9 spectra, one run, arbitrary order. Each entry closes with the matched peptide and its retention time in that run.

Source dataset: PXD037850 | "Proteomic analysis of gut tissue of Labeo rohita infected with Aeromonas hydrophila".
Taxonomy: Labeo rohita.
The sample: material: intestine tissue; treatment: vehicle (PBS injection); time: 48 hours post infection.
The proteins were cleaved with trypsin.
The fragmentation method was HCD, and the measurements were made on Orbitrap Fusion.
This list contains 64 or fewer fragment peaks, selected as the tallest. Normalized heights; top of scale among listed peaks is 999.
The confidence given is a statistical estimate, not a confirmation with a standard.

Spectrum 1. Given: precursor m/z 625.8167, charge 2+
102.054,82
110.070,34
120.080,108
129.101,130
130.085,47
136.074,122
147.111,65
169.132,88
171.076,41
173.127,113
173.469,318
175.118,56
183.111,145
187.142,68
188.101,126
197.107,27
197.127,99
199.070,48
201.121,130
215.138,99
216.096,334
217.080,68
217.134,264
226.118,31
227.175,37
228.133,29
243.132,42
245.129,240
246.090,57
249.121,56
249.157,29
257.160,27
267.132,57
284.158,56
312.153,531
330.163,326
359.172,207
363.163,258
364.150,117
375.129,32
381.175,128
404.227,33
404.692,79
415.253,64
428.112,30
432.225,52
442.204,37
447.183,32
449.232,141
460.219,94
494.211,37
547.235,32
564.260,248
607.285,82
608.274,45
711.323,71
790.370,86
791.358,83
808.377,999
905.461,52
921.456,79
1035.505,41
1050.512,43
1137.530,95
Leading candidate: ISEIPFN[Deamidated]STNK
Estimated confidence: 0.95
Also possible: ISEIPFNSTN[Deamidated]K, 0.05
Ion assignments, taking the likeliest candidate:
ion	m/z
Imm-E	102.054
Imm-F	120.080
y1-H2O	129.101
y1-NH3	130.085
y1	147.111
a2	173.127
b2-H2O	183.111
internal-TN-CO	188.101
internal-SE-H2O	199.070
b2	201.121
internal-EI-CO	215.138
internal-TN	216.096
internal-SE	217.080
internal-EI	243.132
b3-H2O	312.153
b3	330.163
y7++	404.692
internal-PFN[Deamidated]S	447.183
y4	449.232
y5-NH3	547.235
y5	564.260
y6	711.323
y7-H2O	790.370
y7-NH3	791.358
y7	808.377
y8	921.456
y9	1050.512
y10	1137.530
Recorded at 57.3 min

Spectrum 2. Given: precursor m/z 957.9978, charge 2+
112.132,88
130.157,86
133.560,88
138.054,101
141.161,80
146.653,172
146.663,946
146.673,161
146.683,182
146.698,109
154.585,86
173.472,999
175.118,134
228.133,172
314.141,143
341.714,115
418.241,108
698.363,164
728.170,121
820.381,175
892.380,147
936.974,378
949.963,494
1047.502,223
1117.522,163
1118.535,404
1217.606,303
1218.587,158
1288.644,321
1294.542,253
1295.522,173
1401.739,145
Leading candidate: VQNATLAVANITN[Deamidated]ADAATR
Estimated confidence: 0.85
Also possible: nothing close
Ion assignments:
ion	m/z
y1	175.118
b2	228.133
y4	418.241
y8	820.381
y10	1047.502
y11	1118.535
y12	1217.606
y13	1288.644
y14	1401.739
Recorded at 64.3 min

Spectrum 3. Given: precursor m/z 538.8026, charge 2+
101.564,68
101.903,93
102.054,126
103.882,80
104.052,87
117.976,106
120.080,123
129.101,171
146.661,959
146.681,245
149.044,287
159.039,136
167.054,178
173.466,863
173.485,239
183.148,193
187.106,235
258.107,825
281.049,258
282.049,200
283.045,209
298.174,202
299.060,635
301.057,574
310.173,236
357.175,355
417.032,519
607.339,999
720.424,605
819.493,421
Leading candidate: [Carbamyl]-DVVLPSIYK
Estimated confidence: 0.85
Also possible: nothing close
Ion assignments:
ion	m/z
y1-H2O	129.101
b1	159.039
b2	258.107
internal-LPS	298.174
y2	310.173
b3	357.175
y5	607.339
y6	720.424
y7	819.493
Recorded at 84.5 min

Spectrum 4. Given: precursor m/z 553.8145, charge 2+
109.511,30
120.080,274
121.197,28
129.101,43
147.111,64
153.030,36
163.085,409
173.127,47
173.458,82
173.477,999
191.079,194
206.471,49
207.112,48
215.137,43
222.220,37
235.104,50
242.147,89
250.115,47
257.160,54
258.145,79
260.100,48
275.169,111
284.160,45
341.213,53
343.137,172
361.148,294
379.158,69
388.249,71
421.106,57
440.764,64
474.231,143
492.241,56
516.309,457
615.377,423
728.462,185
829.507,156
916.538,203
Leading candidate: [Carbamyl]-FSTLVGAIQK
Estimated confidence: 0.90
Also possible: nothing close
Ion assignments:
ion	m/z
Imm-F	120.080
y1-H2O	129.101
y1	147.111
a1	163.085
b1	191.079
internal-TL	215.137
internal-IQ	242.147
a2	250.115
y2-H2O	257.160
y2-NH3	258.145
b2-H2O	260.100
y2	275.169
internal-LVGA	341.213
b3-H2O	361.148
b3	379.158
y3	388.249
b4-H2O	474.231
b4	492.241
y5	516.309
y6	615.377
y7	728.462
y8	829.507
y9	916.538
Recorded at 95.4 min

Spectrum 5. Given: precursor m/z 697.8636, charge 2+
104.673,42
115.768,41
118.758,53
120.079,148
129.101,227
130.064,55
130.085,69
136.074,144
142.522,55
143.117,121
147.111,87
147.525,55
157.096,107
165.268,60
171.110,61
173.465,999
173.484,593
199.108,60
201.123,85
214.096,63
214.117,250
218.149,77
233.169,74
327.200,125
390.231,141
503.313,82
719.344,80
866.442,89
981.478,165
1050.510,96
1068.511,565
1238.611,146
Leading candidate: [Carbamyl]-LGISDSEFLTAAK
Estimated confidence: 0.85
Also possible: nothing close
Ion assignments:
ion	m/z
Imm-F	120.079
a1	129.101
y1-NH3	130.085
internal-GI-CO	143.117
y1	147.111
b1	157.096
internal-GI	171.110
y2-NH3	201.123
b2	214.117
y2	218.149
b3	327.200
y4	390.231
y5	503.313
y9	981.478
y10-H2O	1050.510
y10	1068.511
y12	1238.611
Recorded at 93.7 min

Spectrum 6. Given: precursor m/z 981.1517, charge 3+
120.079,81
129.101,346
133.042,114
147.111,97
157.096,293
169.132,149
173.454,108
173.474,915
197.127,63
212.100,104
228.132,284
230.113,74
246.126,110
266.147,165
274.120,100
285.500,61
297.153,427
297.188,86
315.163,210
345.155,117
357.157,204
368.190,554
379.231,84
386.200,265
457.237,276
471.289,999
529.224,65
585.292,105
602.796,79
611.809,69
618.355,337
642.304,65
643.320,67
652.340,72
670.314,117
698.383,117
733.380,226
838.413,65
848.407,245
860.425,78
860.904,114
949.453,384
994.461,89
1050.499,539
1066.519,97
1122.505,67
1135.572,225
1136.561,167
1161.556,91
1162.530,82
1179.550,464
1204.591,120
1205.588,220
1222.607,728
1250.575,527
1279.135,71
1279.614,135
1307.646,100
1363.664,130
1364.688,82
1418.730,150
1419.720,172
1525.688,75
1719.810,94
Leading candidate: [Carbamyl]-LASAAQLNSHVSPVC[Carbamidomethyl]LAETTDDFPGGLK
Estimated confidence: 0.90
Also possible: nothing close
Ion assignments:
ion	m/z
Imm-F	120.079
a1	129.101
Imm-C(cam)	133.042
y1	147.111
b1	157.096
internal-PV-CO	169.132
internal-PV	197.127
internal-PGG	212.100
b2	228.132
internal-ASA	230.113
internal-C[Carbamidomethyl]L-CO	246.126
internal-C[Carbamidomethyl]L	274.120
b3-H2O	297.153
b3	315.163
internal-C[Carbamidomethyl]LA	345.155
internal-PVC[Carbamidomethyl]	357.157
b4-H2O	368.190
b4	386.200
b5	457.237
y5	471.289
b6	585.292
b12-H2O++	602.796
b12++	611.809
y6	618.355
internal-PVC[Carbamidomethyl]LAE	670.314
b7	698.383
y7	733.380
y8	848.407
y9	949.453
y10	1050.499
b11	1135.572
b22++	1162.530
y11	1179.550
b12-H2O	1204.591
b12-NH3	1205.588
b12	1222.607
y12	1250.575
y13	1363.664
b14	1418.730
y16	1719.810
Recorded at 93.7 min

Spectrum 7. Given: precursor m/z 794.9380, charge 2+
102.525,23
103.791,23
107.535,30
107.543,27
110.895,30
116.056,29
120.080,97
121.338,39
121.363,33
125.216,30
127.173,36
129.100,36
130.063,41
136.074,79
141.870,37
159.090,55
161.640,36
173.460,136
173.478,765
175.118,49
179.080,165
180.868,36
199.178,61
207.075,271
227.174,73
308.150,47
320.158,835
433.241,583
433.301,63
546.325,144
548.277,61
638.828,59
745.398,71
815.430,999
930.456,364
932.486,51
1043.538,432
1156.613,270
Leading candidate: [Carbamyl]-YIIILDPAVSTGQR
Estimated confidence: 0.90
Also possible: nothing close
Ion assignments:
ion	m/z
Imm-Y	136.074
y1	175.118
a1	179.080
internal-II-CO	199.178
b1	207.075
internal-II	227.174
b2	320.158
b3	433.241
b4	546.325
y5	548.277
y8	815.430
y9	930.456
y10	1043.538
y11	1156.613
Recorded at 100.8 min

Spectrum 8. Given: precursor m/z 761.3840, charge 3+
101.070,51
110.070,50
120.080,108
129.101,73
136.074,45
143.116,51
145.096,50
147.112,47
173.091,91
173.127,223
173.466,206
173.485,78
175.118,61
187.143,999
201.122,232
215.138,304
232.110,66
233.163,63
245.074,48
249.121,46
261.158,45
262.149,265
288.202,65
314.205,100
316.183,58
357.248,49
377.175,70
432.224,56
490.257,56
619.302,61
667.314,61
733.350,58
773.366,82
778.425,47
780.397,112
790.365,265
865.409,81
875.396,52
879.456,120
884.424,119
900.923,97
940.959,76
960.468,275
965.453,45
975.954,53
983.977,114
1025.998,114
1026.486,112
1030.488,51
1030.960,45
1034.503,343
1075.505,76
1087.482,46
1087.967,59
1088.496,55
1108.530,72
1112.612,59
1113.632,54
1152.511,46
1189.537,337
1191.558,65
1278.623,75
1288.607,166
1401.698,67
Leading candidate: TLTSINNHLVGGN[Deamidated]GIGNELDSR
Estimated confidence: 0.98
Also possible: nothing close
Ion assignments:
ion	m/z
Imm-H	110.070
internal-SI-CO	173.127
y1	175.118
a2	187.143
internal-SI	201.122
b2	215.138
y2	262.149
b3	316.183
y3	377.175
b8-H2O++	432.224
y4	490.257
y5	619.302
y6	733.350
y7	790.365
y17-NH3++	875.396
y9	960.468
y19++	983.977
y20-NH3++	1025.998
y20++	1034.503
y10	1075.505
y12	1189.537
y13	1288.607
y14	1401.698
Recorded at 66.1 min

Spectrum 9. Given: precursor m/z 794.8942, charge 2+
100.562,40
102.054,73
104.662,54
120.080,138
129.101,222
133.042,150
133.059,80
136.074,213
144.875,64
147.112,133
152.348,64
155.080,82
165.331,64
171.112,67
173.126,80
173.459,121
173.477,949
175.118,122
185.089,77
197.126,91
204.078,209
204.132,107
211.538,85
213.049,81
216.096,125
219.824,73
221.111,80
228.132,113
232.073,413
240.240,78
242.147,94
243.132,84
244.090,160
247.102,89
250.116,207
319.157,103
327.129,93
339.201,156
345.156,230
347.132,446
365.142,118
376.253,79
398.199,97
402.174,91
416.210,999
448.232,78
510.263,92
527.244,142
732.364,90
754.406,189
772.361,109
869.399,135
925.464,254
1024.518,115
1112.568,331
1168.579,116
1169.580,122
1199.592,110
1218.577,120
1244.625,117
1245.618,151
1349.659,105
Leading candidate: C[Carbamidomethyl]ALGYVGNPLQPN[Deamidated]GK
Estimated confidence: 0.98
Also possible: nothing close
Ion assignments:
ion	m/z
y1-H2O	129.101
a1	133.042
Imm-Y	136.074
y1	147.112
a2	204.078
y2	204.132
b2	232.073
internal-ALG	242.147
y3	319.157
internal-PLQ	339.201
b3	345.156
y4-H2O	398.199
b4	402.174
y4	416.210
y5-NH3	527.244
y7	754.406
y9	925.464
y10	1024.518
y12	1244.625
y12 M+1	1245.618
Recorded at 67.0 min